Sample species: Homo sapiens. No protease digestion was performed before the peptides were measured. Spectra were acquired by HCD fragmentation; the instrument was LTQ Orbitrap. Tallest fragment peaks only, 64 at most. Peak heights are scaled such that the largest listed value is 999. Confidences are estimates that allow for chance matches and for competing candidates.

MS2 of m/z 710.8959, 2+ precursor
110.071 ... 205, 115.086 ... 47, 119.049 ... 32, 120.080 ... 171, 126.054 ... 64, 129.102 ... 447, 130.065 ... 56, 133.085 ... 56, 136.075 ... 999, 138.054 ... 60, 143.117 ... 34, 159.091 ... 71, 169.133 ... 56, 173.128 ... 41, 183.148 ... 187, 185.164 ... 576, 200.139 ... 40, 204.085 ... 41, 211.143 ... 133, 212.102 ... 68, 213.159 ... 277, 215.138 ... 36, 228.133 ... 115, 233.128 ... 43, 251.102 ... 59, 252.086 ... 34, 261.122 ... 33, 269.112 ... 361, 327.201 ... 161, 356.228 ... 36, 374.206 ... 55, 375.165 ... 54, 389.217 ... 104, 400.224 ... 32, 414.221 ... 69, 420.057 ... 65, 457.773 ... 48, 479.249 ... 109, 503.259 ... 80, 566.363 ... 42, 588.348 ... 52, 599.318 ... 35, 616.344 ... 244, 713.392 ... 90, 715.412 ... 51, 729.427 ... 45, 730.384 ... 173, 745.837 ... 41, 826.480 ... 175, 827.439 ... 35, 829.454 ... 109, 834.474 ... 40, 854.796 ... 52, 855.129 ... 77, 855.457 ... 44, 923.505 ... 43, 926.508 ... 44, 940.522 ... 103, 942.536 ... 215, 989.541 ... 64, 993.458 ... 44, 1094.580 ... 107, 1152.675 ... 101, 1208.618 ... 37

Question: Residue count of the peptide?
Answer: The peptide has 12 residues.

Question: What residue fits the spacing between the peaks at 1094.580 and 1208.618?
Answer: The spacing of 114.038 matches asparagine (N), whose residue mass is 114.043.

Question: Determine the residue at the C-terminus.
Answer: That is serine (S).

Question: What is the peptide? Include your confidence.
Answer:
1) VINPYKNLPIYS (confident, 99%)

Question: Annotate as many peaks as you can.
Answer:
- 136.075: immonium Y
- 185.164: a2
- 269.112: y2
- 213.159: b2
- 616.344: int PYKNL
- 942.536: b8
- 183.148: int LP-CO
- 327.201: b3
- 211.143: int LP
- 228.133: int IN
- 479.249: y4
- 829.454: b7
- 1094.580: y9
- 389.217: int PYK
- 1152.675: b10
- 713.392: int PYKNLP
- 503.259: int NPYK
- 212.102: int NP
- 251.102: y2-H2O
- 374.206: int PIY
- 375.165: int NPY
- 715.412: b6
- 233.128: int PY-CO
- 200.139: int IN-CO
- 834.474: y7
- 1208.618: y10
- 356.228: int KNL
- 261.122: int PY

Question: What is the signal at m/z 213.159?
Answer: The peak at m/z 213.159 is assigned to b2, which represents the first 2 residues (VI), charge 1+.

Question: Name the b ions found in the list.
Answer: b2, b3, b6, b7, b8 and b10.